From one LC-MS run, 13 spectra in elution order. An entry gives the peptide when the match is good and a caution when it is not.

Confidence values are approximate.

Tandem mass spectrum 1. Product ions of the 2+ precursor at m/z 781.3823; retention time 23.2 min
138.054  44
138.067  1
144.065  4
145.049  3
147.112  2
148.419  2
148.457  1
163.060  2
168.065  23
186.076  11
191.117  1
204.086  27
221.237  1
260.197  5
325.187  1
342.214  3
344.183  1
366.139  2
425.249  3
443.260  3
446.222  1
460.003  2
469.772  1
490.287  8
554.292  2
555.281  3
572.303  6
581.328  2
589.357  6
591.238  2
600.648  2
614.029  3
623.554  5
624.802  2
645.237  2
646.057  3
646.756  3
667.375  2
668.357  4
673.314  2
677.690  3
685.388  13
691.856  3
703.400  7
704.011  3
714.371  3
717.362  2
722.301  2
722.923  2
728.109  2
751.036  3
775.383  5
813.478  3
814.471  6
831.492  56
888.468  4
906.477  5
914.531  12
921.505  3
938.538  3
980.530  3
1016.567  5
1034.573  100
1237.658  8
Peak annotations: 138.054: oxonium HexNAc fragment, 144.065: oxonium HexNAc fragment, 147.112: y1, 168.065: oxonium HexNAc-2H2O, 186.076: oxonium HexNAc-H2O, 204.086: oxonium HexNAc, 260.197: y2, 325.187: b3-NH3, 342.214: b3, 344.183: int. TEL, 366.139: oxonium HexHexNAc, 425.249: b4-H2O, 443.260: b4, 490.287: y4, 554.292: b5-H2O, 555.281: b5-NH3, 572.303: b5, 589.357: y5, 667.375: b6-H2O, 668.357: b6-NH3, 685.388: b6, 703.400: y6, 831.492: Y0, 1034.573: Y1, 1237.658: Y2
Assignment: KN[+730.2644]VTELK - 0.90
Calculated monoisotopic mass: 1560.7506 Da

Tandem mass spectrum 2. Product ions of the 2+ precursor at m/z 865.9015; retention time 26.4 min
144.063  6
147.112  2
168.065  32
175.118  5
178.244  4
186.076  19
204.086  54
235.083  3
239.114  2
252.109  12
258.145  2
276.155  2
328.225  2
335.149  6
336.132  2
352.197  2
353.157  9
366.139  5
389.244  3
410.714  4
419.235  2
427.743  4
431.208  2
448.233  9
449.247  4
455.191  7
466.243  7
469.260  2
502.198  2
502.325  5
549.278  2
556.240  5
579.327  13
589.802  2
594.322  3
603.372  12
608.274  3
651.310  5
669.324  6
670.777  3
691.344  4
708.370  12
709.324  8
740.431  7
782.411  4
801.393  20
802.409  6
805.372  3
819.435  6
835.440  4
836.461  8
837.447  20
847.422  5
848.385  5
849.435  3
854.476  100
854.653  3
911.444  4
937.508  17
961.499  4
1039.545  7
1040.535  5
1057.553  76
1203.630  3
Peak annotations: 144.063: oxonium HexNAc fragment, 147.112: y1, 168.065: oxonium HexNAc-2H2O, 186.076: oxonium HexNAc-H2O, 204.086: oxonium HexNAc, 235.083: b2-NH3, 239.114: int. HT, 252.109: b2, 258.145: y2-H2O, 276.155: y2, 328.225: int. TIL, 335.149: b3-H2O, 336.132: b3-NH3, 352.197: int. HTI, 353.157: b3, 366.139: oxonium HexHexNAc, 389.244: y3, 427.743: Y0++, 448.233: b4-H2O, 466.243: b4, 502.325: y4, 579.327: b5, 603.372: y5, 691.344: b6-NH3, 708.370: b6, 740.431: y6, 854.476: Y0, 1057.553: Y1
Assignment: NHTILEK plus an N-glycan near 876 Da; its composition is open - 0.90

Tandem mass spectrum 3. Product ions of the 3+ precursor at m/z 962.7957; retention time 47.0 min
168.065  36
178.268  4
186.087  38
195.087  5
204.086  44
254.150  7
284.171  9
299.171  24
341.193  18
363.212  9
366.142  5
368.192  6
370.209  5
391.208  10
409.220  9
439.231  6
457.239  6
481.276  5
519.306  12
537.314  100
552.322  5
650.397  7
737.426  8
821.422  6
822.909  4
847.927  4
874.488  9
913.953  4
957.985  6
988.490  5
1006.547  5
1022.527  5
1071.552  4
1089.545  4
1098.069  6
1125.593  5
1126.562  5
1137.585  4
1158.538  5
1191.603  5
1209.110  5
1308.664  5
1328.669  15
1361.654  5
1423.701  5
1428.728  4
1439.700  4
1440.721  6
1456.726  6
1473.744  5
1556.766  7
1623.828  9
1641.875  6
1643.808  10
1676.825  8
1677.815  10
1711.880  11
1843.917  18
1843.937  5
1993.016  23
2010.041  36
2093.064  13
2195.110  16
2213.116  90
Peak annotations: 168.065: oxonium HexNAc-2H2O, 186.087: b2, 195.087: int. GH, 204.086: oxonium HexNAc, 254.150: int. PVG, 284.171: y2, 299.171: b3, 341.193: y3, 366.142: oxonium HexHexNAc, 370.209: b4, 391.208: int. PVGH, 439.231: b5-H2O, 457.239: b5, 537.314: y5, 650.397: y6, 737.426: y7, 847.927: y16-NH3++, 874.488: y8, 1022.527: b10, 1125.593: y10, 1423.701: y13-NH3, 1440.721: y13, 1456.726: b14-NH3, 1473.744: b14, 1623.828: y15-NH3, 1711.880: y16, 2010.041: Y0, 2213.116: Y1
Assignment: ANIASISEVHNHSIPVGHK, glycosylated (about 876 Da of glycan, composition uncertain) - 0.90

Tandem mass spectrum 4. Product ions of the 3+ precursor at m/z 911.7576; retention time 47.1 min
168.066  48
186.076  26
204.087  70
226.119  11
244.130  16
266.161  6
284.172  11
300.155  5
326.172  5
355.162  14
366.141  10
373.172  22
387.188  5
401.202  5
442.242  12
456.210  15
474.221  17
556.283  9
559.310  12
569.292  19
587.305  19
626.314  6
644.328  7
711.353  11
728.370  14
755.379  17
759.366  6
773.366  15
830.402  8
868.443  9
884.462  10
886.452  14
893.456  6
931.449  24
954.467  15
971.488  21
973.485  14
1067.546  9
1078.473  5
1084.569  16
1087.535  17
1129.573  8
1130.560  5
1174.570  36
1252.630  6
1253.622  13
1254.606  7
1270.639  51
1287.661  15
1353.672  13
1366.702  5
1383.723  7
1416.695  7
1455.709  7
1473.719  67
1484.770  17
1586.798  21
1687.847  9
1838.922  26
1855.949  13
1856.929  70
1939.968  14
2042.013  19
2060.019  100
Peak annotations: 168.066: oxonium HexNAc-2H2O, 186.076: oxonium HexNAc-H2O, 204.087: oxonium HexNAc, 226.119: b2-H2O, 244.130: b2, 266.161: y2-H2O, 284.172: y2, 300.155: int. IGE, 355.162: b3-H2O, 366.141: oxonium HexHexNAc, 373.172: b3, 387.188: b7++, 401.202: int. ETIG, 442.242: y4, 456.210: b4-H2O, 474.221: b4, 556.283: y5, 559.310: a5, 569.292: b5-H2O, 587.305: b5, 626.314: b6-H2O, 644.328: b6, 728.370: y7, 773.366: b7, 868.443: b8-H2O, 884.462: y9, 886.452: b8, 954.467: y10-NH3, 971.488: y10, 973.485: b9, 1067.546: y11-NH3, 1084.569: y11, 1129.573: b11, 1252.630: y13-H2O, 1253.622: y13-NH3, 1270.639: y13, 1366.702: y14-NH3, 1383.723: y14, 1455.709: b15-NH3, 1484.770: y15, 1856.929: Y0, 2060.019: Y1
Assignment: DKETIGELSGVTANGTHK carrying about 876 Da of N-glycan of unsettled composition - 0.90

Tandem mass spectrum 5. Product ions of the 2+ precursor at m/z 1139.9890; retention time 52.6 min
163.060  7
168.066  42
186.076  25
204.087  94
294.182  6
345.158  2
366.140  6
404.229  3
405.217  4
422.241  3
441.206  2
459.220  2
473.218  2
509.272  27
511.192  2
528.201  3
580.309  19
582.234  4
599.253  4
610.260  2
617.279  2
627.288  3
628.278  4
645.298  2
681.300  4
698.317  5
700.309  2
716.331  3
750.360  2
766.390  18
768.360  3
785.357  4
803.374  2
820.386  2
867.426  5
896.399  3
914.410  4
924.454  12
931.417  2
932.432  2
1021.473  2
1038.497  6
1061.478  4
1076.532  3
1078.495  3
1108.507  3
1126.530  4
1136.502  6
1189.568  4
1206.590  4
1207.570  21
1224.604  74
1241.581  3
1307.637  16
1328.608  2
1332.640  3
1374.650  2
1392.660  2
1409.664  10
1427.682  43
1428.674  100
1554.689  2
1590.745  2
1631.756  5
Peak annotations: 168.066: oxonium HexNAc-2H2O, 186.076: oxonium HexNAc-H2O, 204.087: oxonium HexNAc, 294.182: y2, 345.158: int. GTW, 366.140: oxonium HexHexNAc, 404.229: y3-H2O, 405.217: y3-NH3, 422.241: y3, 441.206: b5-H2O, 459.220: b5, 509.272: y4, 528.201: oxonium Hex2HexNAc, 580.309: y5, 627.288: b6-H2O, 628.278: b6-NH3, 645.298: b6, 698.317: b7-H2O, 716.331: b7, 766.390: y6, 785.357: b8-H2O, 803.374: b8, 867.426: y7, 914.410: b9-NH3, 924.454: y8, 931.417: b9, 1021.473: y9-NH3, 1038.497: y9, 1061.478: b10-NH3, 1078.495: b10, 1108.507: y10-NH3, 1224.604: Y0, 1427.682: Y1
Assignment: VSN[+1054.3700]GTWASQFK - 0.90
Calculated monoisotopic mass: 2277.9635 Da

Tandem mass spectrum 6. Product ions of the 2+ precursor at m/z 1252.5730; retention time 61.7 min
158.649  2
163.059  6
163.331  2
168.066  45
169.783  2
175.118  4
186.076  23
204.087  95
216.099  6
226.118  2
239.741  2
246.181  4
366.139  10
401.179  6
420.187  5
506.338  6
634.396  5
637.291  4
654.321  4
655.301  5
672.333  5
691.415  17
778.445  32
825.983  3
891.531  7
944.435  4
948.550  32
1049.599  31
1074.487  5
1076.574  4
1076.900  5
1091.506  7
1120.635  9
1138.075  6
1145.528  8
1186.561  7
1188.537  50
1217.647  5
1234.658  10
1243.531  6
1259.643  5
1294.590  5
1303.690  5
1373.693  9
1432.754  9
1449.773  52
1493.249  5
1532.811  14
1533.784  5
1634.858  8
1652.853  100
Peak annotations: 168.066: oxonium HexNAc-2H2O, 186.076: oxonium HexNAc-H2O, 204.087: oxonium HexNAc, 216.099: b2, 246.181: y2, 366.139: oxonium HexHexNAc, 401.179: b4, 420.187: int. SGQF, 506.338: y4, 634.396: y5, 654.321: b7-H2O, 655.301: b7-NH3, 672.333: b7, 691.415: y6, 778.445: y7, 891.531: y8, 944.435: b10, 948.550: y9, 1049.599: y10, 1074.487: b11-NH3, 1091.506: b11, 1120.635: y11, 1217.647: y12-NH3, 1234.658: y12, 1449.773: Y0, 1652.853: Y1
Assignment: SQN[+1054.3700]ATGLSGQFIVK - 0.90
Calculated monoisotopic mass: 2503.1324 Da

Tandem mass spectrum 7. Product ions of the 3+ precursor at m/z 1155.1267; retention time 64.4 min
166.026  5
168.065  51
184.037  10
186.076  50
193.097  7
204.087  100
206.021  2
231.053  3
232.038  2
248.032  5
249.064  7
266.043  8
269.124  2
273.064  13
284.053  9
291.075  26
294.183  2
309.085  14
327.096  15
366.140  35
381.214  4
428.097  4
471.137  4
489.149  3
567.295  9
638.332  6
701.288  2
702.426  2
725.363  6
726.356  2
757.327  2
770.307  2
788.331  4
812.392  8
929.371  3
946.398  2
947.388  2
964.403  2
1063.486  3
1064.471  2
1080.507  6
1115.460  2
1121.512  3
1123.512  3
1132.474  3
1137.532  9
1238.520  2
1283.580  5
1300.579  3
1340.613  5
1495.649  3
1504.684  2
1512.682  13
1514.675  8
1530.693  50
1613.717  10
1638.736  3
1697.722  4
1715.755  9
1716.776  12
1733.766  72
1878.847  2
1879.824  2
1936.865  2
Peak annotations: 168.065: oxonium HexNAc-2H2O, 186.076: oxonium HexNAc-H2O, 204.087: oxonium HexNAc, 269.124: int. PGN, 294.183: y2, 366.140: oxonium HexHexNAc, 381.214: y3, 567.295: y4, 638.332: y5, 701.288: b7-H2O, 725.363: y6, 788.331: b8-H2O, 812.392: y7, 946.398: b10-H2O, 947.388: b10-NH3, 964.403: b10, 1063.486: y10-NH3, 1080.507: y10, 1132.474: b11-H2O, 1137.532: y11, 1283.580: y12-NH3, 1300.579: y12, 1530.693: Y0, 1733.766: Y1, 1879.824: Y1+Fuc, 1936.865: Y2
Assignment: ETYGPGN[+1930.6923]SSAWSFK as its M+2 isotope - 0.90
Calculated monoisotopic mass: 3460.3710 Da

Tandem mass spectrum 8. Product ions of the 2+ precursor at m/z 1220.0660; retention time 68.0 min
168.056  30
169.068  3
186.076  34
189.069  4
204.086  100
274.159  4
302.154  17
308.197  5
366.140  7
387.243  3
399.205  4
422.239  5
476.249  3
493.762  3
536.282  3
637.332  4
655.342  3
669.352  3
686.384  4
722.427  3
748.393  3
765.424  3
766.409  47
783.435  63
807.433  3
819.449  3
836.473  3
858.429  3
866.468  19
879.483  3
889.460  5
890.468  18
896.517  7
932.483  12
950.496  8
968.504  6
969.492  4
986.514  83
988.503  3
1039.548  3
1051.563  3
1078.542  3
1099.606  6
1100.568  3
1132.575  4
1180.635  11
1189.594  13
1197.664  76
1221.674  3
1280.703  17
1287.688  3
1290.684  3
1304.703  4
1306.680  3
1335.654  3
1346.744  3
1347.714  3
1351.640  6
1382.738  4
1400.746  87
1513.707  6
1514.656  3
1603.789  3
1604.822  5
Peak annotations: 186.076: oxonium HexNAc-H2O, 189.069: b2, 204.086: oxonium HexNAc, 274.159: a3, 302.154: b3, 308.197: int. LPP, 366.140: oxonium HexHexNAc, 422.239: int. PPLN, 476.249: y4, 536.282: int. PPLNN, 637.332: int. PPLNNT, 669.352: y6-NH3, 686.384: y6, 722.427: b7, 765.424: y7-H2O, 766.409: y7-NH3, 783.435: y7, 819.449: b8-NH3, 836.473: b8, 896.517: y8, 1051.563: b10, 1197.664: Y0, 1400.746: Y1
Assignment: MGILPPLNNTK, glycosylated (about 1241 Da of glycan, composition uncertain) - 0.90

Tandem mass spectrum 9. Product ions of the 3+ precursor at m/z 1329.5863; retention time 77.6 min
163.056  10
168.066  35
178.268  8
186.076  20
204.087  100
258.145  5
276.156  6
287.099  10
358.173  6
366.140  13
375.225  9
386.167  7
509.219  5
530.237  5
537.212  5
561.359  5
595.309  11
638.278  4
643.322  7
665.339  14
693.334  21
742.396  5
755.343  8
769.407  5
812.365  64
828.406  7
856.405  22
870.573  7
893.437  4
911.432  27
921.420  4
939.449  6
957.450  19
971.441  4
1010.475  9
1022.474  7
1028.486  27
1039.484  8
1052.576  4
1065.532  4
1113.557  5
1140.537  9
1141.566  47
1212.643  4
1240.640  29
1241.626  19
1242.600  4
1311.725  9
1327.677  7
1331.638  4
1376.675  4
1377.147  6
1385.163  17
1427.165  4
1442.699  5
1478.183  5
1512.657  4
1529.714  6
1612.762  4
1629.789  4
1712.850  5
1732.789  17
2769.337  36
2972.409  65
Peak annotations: 168.066: oxonium HexNAc-2H2O, 186.076: oxonium HexNAc-H2O, 204.087: oxonium HexNAc, 258.145: y2-H2O, 276.156: y2, 287.099: b3, 358.173: a4, 366.140: oxonium HexHexNAc, 375.225: y3, 386.167: b4, 595.309: y5, 665.339: a7, 693.334: b7, 755.343: y6, 812.365: y7, 828.406: a8, 856.405: b8, 911.432: y8, 957.450: b9, 1010.475: b10-H2O, 1022.474: y9-NH3, 1028.486: b10, 1039.484: y9, 1140.537: y10, 1141.566: b11, 1212.643: a12, 1240.640: b12, 1327.677: b13, 1385.163: Y0++, 1512.657: y14-NH3, 1612.762: b16-NH3, 1629.789: b16, 2769.337: Y0, 2972.409: Y1
Assignment: DGNVIGHYTALVSSN[+1216.4229]TTQVGC[+57.0215]GYVEK as its M+1 isotope - 0.90
Calculated monoisotopic mass: 3984.7304 Da

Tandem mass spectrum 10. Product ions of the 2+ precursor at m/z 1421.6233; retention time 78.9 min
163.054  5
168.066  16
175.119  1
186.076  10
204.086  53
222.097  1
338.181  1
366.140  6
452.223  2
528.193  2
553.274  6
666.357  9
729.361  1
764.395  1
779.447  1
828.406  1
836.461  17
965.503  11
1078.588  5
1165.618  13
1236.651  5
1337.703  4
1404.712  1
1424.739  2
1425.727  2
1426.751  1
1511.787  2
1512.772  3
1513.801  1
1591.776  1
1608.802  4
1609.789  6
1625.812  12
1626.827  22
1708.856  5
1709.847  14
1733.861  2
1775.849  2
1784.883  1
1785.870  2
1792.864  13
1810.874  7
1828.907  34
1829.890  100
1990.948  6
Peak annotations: 168.066: oxonium HexNAc-2H2O, 175.119: y1, 186.076: oxonium HexNAc-H2O, 204.086: oxonium HexNAc, 338.181: y2, 366.140: oxonium HexHexNAc, 452.223: y3, 528.193: oxonium Hex2HexNAc, 553.274: y4, 666.357: y5, 779.447: y6, 836.461: y7, 965.503: y8, 1078.588: y9, 1165.618: y10, 1236.651: y11, 1337.703: y12, 1424.739: y13, 1625.812: Y0, 1626.827: Y0 iso1, 1828.907: Y1
Assignment: N[+1216.4229]SSTASIEGILTNYR - 0.90
Calculated monoisotopic mass: 2841.2285 Da

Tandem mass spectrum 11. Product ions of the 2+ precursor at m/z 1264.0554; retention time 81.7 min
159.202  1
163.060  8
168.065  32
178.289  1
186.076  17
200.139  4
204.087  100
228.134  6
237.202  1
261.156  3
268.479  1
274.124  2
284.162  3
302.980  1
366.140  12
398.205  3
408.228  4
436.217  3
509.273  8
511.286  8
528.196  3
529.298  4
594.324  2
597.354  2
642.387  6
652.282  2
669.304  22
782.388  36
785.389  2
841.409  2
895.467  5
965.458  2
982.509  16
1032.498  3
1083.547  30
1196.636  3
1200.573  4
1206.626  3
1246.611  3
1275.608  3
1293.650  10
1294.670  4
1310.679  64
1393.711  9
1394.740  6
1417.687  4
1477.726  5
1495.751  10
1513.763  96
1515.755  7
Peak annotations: 168.065: oxonium HexNAc-2H2O, 186.076: oxonium HexNAc-H2O, 200.139: a2, 204.087: oxonium HexNAc, 228.134: b2, 261.156: y2, 274.124: int. LC[+57.0215], 366.140: oxonium HexHexNAc, 398.205: b4-H2O, 408.228: y3, 509.273: y4, 511.286: b5-H2O, 528.196: oxonium Hex2HexNAc, 529.298: b5, 642.387: b6, 652.282: y5-NH3, 669.304: y5, 782.388: y6, 785.389: b7-NH3, 895.467: y7, 982.509: y8, 1083.547: y9, 1196.636: y10, 1310.679: Y0, 1513.763: Y1
Assignment: N[+1216.4229]ITSILC[+57.0215]TFNK - 0.90
Calculated monoisotopic mass: 2526.0929 Da

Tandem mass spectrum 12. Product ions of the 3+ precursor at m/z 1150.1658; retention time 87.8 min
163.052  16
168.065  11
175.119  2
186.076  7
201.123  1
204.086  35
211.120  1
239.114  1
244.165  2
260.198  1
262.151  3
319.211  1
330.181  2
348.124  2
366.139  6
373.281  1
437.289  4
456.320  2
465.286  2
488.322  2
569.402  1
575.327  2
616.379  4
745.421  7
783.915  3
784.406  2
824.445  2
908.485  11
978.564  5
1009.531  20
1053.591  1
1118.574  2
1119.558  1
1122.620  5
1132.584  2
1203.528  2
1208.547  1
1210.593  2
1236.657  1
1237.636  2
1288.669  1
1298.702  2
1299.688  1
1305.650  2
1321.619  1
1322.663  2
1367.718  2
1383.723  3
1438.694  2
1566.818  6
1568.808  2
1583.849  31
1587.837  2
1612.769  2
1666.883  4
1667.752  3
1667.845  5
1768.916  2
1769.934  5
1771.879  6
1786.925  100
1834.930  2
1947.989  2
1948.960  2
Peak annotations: 168.065: oxonium HexNAc-2H2O, 175.119: y1, 186.076: oxonium HexNAc-H2O, 201.123: b2, 204.086: oxonium HexNAc, 262.151: y2, 330.181: b3-H2O, 366.139: oxonium HexHexNAc, 488.322: y4, 575.327: b5, 616.379: y5, 745.421: y6, 908.485: y7, 1009.531: y8, 1122.620: y9, 1236.657: y10, 1383.723: y11, 1583.849: Y0, 1786.925: Y1
Assignment: VTFN[+1864.6342]LTYEQLLSR - 0.90
Calculated monoisotopic mass: 3447.4697 Da

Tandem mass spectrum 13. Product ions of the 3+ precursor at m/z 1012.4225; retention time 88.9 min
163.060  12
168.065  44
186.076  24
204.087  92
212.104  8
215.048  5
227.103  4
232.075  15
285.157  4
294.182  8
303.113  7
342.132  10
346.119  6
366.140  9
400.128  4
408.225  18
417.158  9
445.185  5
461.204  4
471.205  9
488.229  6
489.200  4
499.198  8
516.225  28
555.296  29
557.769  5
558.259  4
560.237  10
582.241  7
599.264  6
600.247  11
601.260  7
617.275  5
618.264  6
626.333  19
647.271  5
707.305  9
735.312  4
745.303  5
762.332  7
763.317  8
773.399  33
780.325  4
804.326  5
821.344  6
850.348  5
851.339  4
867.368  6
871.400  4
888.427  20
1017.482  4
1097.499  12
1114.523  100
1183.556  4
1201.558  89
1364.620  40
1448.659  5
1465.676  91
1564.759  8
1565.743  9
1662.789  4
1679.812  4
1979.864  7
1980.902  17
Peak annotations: none made
Assignment: no reliable match

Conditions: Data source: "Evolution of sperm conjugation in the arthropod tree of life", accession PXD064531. The sample: organism: Cuerna striata; material: spermatostyles (pooled from several males); extract: SDS-PAGE gel slice, in-gel tryptic digest; fraction: gel slice 2. Protease used: trypsin. Run on Orbitrap Fusion Lumos.